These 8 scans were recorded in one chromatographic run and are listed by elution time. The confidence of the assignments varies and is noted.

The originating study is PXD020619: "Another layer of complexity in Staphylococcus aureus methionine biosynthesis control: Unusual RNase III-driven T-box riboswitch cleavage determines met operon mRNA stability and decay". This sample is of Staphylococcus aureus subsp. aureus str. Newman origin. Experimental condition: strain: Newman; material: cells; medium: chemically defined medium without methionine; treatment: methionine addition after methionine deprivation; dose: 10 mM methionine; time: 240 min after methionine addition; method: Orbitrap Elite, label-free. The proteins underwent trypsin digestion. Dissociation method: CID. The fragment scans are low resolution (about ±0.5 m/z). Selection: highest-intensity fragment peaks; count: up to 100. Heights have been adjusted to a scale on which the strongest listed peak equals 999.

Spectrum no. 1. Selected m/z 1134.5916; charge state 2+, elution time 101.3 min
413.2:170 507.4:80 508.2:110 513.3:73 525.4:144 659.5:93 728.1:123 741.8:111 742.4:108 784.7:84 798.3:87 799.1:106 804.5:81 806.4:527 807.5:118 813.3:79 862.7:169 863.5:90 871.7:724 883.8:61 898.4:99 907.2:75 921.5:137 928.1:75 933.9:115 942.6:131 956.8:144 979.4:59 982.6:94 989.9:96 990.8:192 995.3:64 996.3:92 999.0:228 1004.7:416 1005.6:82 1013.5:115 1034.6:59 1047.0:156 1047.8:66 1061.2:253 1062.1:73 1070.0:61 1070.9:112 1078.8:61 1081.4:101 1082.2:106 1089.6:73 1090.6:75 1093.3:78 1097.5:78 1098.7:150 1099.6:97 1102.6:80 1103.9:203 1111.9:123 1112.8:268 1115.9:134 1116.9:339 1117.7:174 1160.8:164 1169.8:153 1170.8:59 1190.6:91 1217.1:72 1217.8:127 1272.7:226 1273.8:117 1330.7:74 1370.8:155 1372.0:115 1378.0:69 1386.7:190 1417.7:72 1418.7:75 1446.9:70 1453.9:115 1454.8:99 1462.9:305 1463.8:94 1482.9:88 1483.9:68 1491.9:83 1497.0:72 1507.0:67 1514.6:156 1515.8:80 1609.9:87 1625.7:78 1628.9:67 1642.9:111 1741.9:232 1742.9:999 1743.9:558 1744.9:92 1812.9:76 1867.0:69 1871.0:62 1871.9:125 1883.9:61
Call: [Carbamidomethyl]-TLLAGLQQNHTLDFQEQVR
Estimated probability: 65%
Next best: none of these (confidence 35%)
Peaks accounted for: 659.5 y(5)+, 806.4 y(6)+, 921.5 y(7)+, 1034.6 y(8)+, 1272.7 y(10)+, 1386.7 y(11)+, 1642.9 y(13)+, 1812.9 y(15)+, 907.2 y(15)++, 1883.9 y(16)+, 942.6 y(16)++, 999.0 y(17)++, 1462.9 b(13)+, 1609.9 b(14)+, 1867.0 b(16)+, 1625.7 y(13)-NH3+, 1217.8 b(11)-NH3+, 1330.7 b(12)-NH3+, 807.5 y(6)+ M+1, 1273.8 y(10)+ M+1, 1463.8 b(13)+ M+1

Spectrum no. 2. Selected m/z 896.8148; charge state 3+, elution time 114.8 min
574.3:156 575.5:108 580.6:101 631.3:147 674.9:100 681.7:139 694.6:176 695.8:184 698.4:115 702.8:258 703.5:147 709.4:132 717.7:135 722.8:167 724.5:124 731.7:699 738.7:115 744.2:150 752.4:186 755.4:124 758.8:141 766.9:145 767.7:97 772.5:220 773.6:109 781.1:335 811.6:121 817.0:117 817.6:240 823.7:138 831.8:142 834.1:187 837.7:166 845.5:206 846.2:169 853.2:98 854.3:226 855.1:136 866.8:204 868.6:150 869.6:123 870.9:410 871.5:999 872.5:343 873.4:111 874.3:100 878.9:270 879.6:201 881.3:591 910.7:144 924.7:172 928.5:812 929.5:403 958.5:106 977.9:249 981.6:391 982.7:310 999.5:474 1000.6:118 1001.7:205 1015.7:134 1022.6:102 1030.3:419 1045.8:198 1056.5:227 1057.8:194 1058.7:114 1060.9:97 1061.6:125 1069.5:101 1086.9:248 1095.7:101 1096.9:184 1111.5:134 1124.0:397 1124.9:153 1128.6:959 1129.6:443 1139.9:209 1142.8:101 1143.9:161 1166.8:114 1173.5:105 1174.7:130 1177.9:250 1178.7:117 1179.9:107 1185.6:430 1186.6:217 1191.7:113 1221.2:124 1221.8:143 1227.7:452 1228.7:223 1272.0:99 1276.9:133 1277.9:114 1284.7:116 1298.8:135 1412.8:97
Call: LGLGNIDK[Carbamidomethyl]LPVVNAVEQPEAYYTK
Estimated probability: 40%
Next best: LGLGNID[Carbamidomethyl]KLPVVNAVEQPEAYYTK (confidence 20%); [Carbamidomethyl]-LGLGNIDKLPVVNAVEQPEAYYTK (confidence 10%); none of these (confidence 30%)
Too few site-determining ions to place the modification firmly.
Peaks accounted for under the best match: 574.3 y(4)+, 871.5 y(7)+, 999.5 y(8)+, 1128.6 y(9)+, 1227.7 y(10)+, 1298.8 y(11)+, 1412.8 y(12)+, 1174.7 y(20)++, 868.6 b(8)+, 981.6 b(9)+, 1177.9 b(11)+, 1276.9 b(12)+, 731.7 b(14)++, 781.1 b(15)++, 1022.6 b(19)++, 1139.9 b(21)++, 1221.2 b(22)++, 1272.0 b(23)++, 872.5 y(7)+ M+1, 982.7 b(9)+ M+1, 1000.6 y(8)+ M+1, 1129.6 y(9)+ M+1, 1178.7 b(11)+ M+1, 1228.7 y(10)+ M+1, 1277.9 b(12)+ M+1

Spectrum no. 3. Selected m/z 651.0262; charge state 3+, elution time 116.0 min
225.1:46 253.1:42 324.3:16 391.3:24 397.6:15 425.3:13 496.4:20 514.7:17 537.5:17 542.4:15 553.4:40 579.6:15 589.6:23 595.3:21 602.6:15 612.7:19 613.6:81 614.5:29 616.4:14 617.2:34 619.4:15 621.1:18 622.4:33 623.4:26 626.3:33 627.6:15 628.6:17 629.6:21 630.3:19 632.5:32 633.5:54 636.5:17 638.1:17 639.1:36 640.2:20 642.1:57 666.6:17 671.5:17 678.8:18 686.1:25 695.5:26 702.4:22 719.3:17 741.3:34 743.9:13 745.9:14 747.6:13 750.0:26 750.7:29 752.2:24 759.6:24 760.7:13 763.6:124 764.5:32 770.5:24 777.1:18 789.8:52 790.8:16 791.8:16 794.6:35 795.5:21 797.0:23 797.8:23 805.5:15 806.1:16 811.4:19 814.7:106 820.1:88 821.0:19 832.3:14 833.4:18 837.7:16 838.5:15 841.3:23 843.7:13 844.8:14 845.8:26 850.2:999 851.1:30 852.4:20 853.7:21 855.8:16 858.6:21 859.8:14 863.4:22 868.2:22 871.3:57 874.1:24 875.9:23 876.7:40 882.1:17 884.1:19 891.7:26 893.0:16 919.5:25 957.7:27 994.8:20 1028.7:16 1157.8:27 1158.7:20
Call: [Delta:H(2)C(2)]-ILAEQNVEAYQIGHIVK
Estimated probability: 75%
Next best: none of these (confidence 25%)
Peaks accounted for: 553.4 y(5)+, 957.7 y(8)+, 686.1 y(12)++, 750.0 y(13)++, 814.7 y(14)++, 850.2 y(15)++, 695.5 b(6)+, 797.0 b(14)++, 853.7 b(15)++

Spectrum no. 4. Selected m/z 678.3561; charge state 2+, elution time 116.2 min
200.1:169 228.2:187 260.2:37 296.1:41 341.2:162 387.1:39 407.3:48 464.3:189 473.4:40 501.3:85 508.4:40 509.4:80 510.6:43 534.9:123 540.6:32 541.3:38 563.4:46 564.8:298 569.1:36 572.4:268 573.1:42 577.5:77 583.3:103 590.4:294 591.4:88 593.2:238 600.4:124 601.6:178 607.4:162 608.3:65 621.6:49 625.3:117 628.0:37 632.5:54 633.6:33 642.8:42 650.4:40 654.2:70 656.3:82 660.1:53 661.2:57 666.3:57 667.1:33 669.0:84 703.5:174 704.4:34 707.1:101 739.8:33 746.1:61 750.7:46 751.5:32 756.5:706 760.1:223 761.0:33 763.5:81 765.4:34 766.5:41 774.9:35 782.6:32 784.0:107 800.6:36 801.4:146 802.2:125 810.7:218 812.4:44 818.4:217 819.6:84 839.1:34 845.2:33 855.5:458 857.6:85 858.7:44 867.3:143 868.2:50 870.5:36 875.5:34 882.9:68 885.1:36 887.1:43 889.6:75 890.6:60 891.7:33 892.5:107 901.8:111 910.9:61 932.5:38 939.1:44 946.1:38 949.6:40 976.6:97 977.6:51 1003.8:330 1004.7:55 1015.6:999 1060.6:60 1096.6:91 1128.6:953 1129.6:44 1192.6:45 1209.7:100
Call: [Carbamidomethyl]-GLLC[Carbamidomethyl]VYEGFLK
Estimated probability: 75%
Next best: none of these (confidence 25%)
Peaks accounted for: 260.2 y(2)+, 407.3 y(3)+, 464.3 y(4)+, 756.5 y(6)+, 855.5 y(7)+, 1015.6 y(8)+, 1128.6 y(9)+, 564.8 y(9)++, 228.2 b(2)+, 341.2 b(3)+, 501.3 b(4)+, 600.4 b(5)+, 763.5 b(6)+, 892.5 b(7)+, 949.6 b(8)+, 1096.6 b(9)+, 1209.7 b(10)+, 200.1 a(2)+, 572.4 a(5)+, 1129.6 y(9)+ M+1

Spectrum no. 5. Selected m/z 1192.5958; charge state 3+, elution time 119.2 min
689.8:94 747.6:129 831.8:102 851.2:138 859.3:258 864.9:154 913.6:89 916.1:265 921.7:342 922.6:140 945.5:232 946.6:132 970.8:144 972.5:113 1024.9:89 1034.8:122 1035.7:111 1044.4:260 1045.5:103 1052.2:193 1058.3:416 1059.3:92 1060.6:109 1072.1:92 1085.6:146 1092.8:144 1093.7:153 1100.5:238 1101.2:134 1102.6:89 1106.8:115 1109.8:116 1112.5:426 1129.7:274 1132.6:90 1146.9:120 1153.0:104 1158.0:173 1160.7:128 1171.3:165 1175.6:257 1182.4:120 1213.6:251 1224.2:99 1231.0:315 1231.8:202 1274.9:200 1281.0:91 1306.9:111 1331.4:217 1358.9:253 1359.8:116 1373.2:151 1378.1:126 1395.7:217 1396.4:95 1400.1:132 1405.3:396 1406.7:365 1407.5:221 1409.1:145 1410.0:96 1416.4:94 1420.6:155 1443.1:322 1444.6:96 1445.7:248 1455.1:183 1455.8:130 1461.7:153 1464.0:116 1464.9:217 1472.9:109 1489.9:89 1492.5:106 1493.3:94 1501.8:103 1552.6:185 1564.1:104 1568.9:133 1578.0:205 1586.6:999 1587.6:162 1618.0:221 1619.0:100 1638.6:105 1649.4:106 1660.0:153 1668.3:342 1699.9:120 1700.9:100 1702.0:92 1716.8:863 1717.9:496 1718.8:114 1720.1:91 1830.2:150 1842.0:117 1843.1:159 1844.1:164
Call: QIYPFNGNKN[Deamidated]QALQQLPNFQTALNAANNEANK picked at isotope +1
Estimated probability: 30%
Next best: QIYPFNGN[Deamidated]KNQALQQLPNFQTALNAANNEANK picked at isotope +1 (confidence 25%); QIYPFN[Deamidated]GNKNQALQQLPNFQTALNAANNEANK picked at isotope +1 (confidence 10%); QIYPFNGNKNQ[Deamidated]ALQQLPNFQTALNAANNEANK picked at isotope +1 (confidence 5%); none of these (confidence 30%)
Peaks accounted for under the best match: 945.5 y(9)+, 1129.7 y(11)+, 1231.0 y(12)+, 1358.9 y(13)+, 1716.8 y(16)+, 859.3 y(16)++, 1830.2 y(17)+, 1406.7 y(26)++, 1464.0 y(27)++, 1489.9 b(13)+, 1618.0 b(14)+, 1160.7 b(10)-NH3+, 1472.9 b(13)-NH3+, 1100.5 y(20)++ or b(19)-H2O++, 946.6 y(9)+ M+1, 1231.8 y(12)+ M+1, 1359.8 y(13)+ M+1, 1619.0 b(14)+ M+1, 1717.9 y(16)+ M+1

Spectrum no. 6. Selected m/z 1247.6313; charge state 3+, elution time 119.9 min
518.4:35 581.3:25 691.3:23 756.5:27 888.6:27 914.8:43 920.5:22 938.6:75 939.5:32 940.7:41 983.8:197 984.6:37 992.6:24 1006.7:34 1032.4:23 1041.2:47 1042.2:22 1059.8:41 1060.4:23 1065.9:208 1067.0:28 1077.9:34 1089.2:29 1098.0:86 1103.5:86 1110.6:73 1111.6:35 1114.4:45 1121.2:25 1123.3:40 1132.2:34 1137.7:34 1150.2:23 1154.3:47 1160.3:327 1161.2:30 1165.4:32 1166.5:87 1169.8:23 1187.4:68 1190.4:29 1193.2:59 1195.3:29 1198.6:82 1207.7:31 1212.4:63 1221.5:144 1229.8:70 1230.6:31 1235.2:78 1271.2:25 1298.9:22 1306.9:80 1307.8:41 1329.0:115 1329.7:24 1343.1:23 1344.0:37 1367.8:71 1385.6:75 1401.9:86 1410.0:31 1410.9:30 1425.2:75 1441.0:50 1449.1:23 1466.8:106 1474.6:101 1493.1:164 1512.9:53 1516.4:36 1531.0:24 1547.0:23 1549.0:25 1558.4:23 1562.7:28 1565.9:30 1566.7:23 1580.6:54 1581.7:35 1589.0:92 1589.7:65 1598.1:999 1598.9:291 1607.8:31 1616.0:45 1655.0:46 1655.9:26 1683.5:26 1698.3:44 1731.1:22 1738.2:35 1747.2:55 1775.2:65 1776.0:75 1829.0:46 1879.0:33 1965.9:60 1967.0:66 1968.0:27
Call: FN[Deamidated]GIIPISQLSTHHIDSPSEVVKEGDEVEAYVTK picked at isotope +1
Estimated probability: 85%
Next best: FNGIIPISQ[Deamidated]LSTHHIDSPSEVVKEGDEVEAYVTK picked at isotope +1 (confidence 5%)
Order not fixed by the main ion series: G3-I4, P6-I7, S8-L10, S11-H13, P18-E20, K23-E24, G25-D26, E27-E29, Y31-K34
Peaks accounted for under the best match: 581.3 y(5)+, 938.6 y(8)+, 1110.6 y(10)+, 1367.8 y(12)+, 1466.8 y(13)+, 1565.9 y(14)+, 1879.0 y(17)+, 1965.9 y(18)+, 983.8 y(18)++, 1041.2 y(19)++, 1098.0 y(20)++, 1166.5 y(21)++, 1329.0 y(24)++, 1493.1 y(27)++, 1598.1 y(29)++, 1065.9 y(29)+++, 1103.5 y(30)+++, 1160.3 y(32)+++, 1198.6 y(33)+++, 756.5 b(7)+, 1410.0 b(13)+, 1547.0 b(14)+, 1775.2 b(16)+, 1137.7 b(21)++, 1187.4 b(22)++, 1401.9 b(26)++, 1580.6 b(29)++, 1616.0 b(30)++, 920.5 y(8)-H2O+, 1221.5 y(11)-H2O+, 1589.0 y(29)-H2O++, 1306.9 b(24)-H2O++, 939.5 y(8)+ M+1, 1111.6 y(10)+ M+1, 1410.9 b(13)+ M+1, 1566.7 y(14)+ M+1, 1776.0 b(16)+ M+1, 1967.0 y(18)+ M+1

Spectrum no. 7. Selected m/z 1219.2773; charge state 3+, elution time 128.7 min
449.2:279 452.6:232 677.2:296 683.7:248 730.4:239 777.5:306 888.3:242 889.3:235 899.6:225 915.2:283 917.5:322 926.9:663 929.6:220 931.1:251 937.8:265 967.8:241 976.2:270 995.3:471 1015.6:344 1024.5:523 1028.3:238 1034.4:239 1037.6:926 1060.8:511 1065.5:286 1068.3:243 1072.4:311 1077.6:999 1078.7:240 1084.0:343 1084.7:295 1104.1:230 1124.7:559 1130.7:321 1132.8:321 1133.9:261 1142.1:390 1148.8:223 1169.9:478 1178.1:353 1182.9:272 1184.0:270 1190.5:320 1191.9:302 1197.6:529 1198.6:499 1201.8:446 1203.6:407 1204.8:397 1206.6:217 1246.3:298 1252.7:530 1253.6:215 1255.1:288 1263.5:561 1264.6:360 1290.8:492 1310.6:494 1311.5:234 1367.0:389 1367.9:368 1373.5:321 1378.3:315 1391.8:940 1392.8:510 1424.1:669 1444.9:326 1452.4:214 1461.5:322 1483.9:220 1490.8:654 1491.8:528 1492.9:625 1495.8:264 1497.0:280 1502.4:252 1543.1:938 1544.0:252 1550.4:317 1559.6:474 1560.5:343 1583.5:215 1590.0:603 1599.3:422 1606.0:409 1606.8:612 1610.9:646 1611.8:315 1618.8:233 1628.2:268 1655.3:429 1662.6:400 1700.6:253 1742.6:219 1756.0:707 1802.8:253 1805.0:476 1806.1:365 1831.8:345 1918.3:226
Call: [Carbamidomethyl]-VTNSITHNISQNEDKISQVVQWSNVAMEIADK
Estimated probability: 35%
Next best: VTNSITH[Carbamidomethyl]NISQNEDKISQVVQWSNVAMEIADK (confidence 10%); none of these (confidence 55%)
Too few site-determining ions to place the modification firmly.
Peaks accounted for under the best match: 777.5 y(7)+, 1077.6 y(10)+, 1263.5 y(11)+, 1391.8 y(12)+, 1490.8 y(13)+, 1590.0 y(14)+, 1805.0 y(16)+, 1310.6 y(23)++, 1367.0 y(24)++, 1424.1 y(25)++, 995.3 y(26)+++, 1543.1 y(27)++, 1599.3 y(28)++, 1037.6 b(9)+, 1124.7 b(10)+, 1252.7 b(11)+, 1495.8 b(13)+, 1610.9 b(14)+, 926.9 b(16)++, 1034.4 b(18)++, 1084.0 b(19)++, 1606.0 b(28)++, 1662.6 b(29)++, 1078.7 y(10)+ M+1, 1253.6 b(11)+ M+1, 1264.6 y(11)+ M+1, 1392.8 y(12)+ M+1, 1491.8 y(13)+ M+1, 1497.0 b(13)+ M+1, 1611.8 b(14)+ M+1, 1806.1 y(16)+ M+1

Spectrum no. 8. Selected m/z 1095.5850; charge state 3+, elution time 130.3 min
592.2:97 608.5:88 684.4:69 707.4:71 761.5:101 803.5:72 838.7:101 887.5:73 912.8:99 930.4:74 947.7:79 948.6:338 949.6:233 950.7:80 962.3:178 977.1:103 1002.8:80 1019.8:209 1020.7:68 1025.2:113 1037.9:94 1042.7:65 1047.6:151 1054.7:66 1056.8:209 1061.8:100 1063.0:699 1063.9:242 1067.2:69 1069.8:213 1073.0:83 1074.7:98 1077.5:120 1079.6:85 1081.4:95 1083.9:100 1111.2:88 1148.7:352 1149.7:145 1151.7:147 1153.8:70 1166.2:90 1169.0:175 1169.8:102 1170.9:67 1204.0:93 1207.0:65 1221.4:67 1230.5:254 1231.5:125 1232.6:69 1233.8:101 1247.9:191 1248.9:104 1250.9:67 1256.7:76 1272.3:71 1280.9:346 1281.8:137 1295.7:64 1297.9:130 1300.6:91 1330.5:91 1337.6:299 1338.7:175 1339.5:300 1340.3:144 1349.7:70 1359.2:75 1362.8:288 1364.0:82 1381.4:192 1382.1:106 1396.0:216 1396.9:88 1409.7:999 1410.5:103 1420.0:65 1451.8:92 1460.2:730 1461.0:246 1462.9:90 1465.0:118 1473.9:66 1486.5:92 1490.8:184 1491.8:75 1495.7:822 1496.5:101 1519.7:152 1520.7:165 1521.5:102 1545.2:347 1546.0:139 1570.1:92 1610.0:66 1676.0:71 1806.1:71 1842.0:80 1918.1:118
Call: VPVATGSLTELTVVLEK[Carbamidomethyl]QDVTVEQVNEAMK
Estimated probability: 85%
Next best: none of these (confidence 15%)
Order not fixed by the main ion series: G6-S7, E10-V14, L15-E16, V25-M29
Peaks accounted for: 948.6 y(8)+, 1047.6 y(9)+, 1148.7 y(10)+, 1247.9 y(11)+, 1362.8 y(12)+, 1490.8 y(13)+, 1676.0 y(14)+, 838.7 y(14)++, 1918.1 y(16)+, 1230.5 y(21)++, 1280.9 y(22)++, 1337.6 y(23)++, 1409.7 y(25)++, 1460.2 y(26)++, 1495.7 y(27)++, 1545.2 y(28)++, 1063.0 y(29)+++, 1610.0 b(16)+, 962.3 b(18)++, 1019.8 b(19)++, 1233.8 b(23)++, 1297.9 b(24)++, 1570.1 b(29)++, 1473.9 y(13)-NH3+, 1221.4 y(21)-H2O++, 1151.7 b(12)-H2O+, 1250.9 b(13)-H2O+, 949.6 y(8)+ M+1, 1149.7 y(10)+ M+1, 1248.9 y(11)+ M+1, 1364.0 y(12)+ M+1, 1491.8 y(13)+ M+1